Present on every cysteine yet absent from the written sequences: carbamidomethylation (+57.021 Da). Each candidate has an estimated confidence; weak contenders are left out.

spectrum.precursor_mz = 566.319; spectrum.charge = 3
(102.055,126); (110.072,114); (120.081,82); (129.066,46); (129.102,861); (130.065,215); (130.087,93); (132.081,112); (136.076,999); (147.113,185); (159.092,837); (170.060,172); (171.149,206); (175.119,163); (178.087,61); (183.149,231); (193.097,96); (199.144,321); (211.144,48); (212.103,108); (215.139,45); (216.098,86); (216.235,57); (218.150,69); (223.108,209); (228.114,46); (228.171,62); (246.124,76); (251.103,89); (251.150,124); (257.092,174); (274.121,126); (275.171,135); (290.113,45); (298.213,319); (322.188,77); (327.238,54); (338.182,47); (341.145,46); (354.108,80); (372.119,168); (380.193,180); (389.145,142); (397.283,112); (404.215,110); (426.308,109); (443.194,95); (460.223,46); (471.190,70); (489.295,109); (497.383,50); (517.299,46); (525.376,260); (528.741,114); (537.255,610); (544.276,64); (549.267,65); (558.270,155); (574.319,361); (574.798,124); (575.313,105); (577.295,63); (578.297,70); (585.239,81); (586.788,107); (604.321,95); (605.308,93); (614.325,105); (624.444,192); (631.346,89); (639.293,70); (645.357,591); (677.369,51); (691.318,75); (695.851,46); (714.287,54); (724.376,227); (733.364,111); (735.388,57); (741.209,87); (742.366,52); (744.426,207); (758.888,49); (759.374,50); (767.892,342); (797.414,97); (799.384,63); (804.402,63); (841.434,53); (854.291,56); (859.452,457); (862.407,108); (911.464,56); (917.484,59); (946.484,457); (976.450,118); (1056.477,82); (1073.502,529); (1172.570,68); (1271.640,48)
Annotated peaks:
175.12: y1
489.30: y3
604.32: y4
733.36: y5
862.41: y6
976.45: y7
1073.50: y8
537.26: y8^2
1172.57: y9
586.79: y9^2
1271.64: y10
735.39: y12^2
228.17: b2
327.24: b3
426.31: b4
525.38: b5
624.44: b6
1056.48: y8-NH3
528.74: y8-NH3^2
211.14: b2-NH3
497.38: a5
298.21: VVV internal
341.15: PNE internal
397.28: VVVV internal
102.06: Imm-E
159.09: Imm-W
Plausible peptides:
1. KVVVVVPNEEDWKR (prob. 99%)
PTMs: none
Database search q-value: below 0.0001
Protein match: Heterogeneous nuclear ribonucleoprotein U-like protein 2 (Hnrnpul2, Q00PI9)
Protein's organism: Mus musculus
Observed mass: 1695.935 Da
Looks chimeric with: WSDVAGLEGAK (2+), giving y1 147.11, y2 218.15, b2 274.12, y3 275.17, b3 389.15, y4 404.22, y5 517.30, y6 574.32, y7 645.36, y8 744.43, y9 859.45, y10 946.48

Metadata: Sample origin: Mus musculus. Recorded for this sample: genotype: wild type; health: healthy. The digestion used trypsin. These are HCD spectra acquired on Q Exactive HF-X.